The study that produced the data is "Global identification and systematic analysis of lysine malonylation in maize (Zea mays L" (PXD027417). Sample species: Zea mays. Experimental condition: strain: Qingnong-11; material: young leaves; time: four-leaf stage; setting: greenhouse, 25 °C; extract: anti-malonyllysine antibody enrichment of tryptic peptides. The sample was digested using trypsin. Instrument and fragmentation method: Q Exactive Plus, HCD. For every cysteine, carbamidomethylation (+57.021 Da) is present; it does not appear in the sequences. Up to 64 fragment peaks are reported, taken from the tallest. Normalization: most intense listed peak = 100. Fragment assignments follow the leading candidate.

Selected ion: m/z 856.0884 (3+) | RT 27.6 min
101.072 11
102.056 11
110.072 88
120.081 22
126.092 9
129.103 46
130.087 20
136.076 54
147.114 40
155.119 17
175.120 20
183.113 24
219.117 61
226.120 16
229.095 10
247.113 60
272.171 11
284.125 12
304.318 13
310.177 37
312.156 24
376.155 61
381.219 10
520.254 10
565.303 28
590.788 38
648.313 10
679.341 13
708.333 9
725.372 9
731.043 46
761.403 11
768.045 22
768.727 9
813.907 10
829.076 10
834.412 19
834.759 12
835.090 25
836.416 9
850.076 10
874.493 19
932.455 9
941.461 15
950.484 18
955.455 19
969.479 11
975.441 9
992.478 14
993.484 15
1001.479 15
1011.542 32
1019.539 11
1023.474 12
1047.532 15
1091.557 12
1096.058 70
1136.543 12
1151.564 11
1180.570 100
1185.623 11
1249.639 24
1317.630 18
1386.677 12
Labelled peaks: {"147.114": "y1 +K", "310.177": "y2 +Y", "381.219": "y3 +A", "565.303": "y5 +PS", "679.341": "y6 +N", "955.455": "y8 +FE", "1180.570": "y10 +PQ", "590.788": "y10^2", "1317.630": "y11 +H", "950.484": "y16^2", "1047.532": "y18^2 +GH", "1096.058": "y19^2 +P", "731.043": "y19^3", "247.113": "b2 +M(+15.99)V", "376.155": "b3 +E", "1023.474": "b9", "1136.543": "b10 +L", "1249.639": "b11 +L", "1386.677": "b12 +H", "1001.479": "b17^2", "129.103": "y1-18", "130.087": "y1-17", "1151.564": "y20-18^2", "183.113": "b2-64", "312.156": "b3-64", "1185.623": "b11-64", "992.478": "b17-18^2", "219.117": "a2", "834.759": "prec-64^3", "850.076": "prec-18^3", "226.120": "int PQ", "284.125": "int EPG", "520.254": "int PGHLD", "648.313": "int PGHLDQ", "101.072": "Q immonium", "102.056": "E immonium", "110.072": "H immonium", "120.081": "F immonium", "136.076": "Y immonium", "835.090": "prec-64^3 13C"}
Possible identities:
  M(+15.99)VEPGHLDQLLHPQFENPSAYK | 99%
Mods: oxidation on M1; Chemical formula: C115H172N30O35S; Calculated mass: 2565.2322 Da; Precursor mass error: +4.3 ppm; Bonds covered: 14 of 21; Stretches of unproven order: M1-V2, G5-H6, L7-Q9, P13-Q14, F15-E16, P18-S19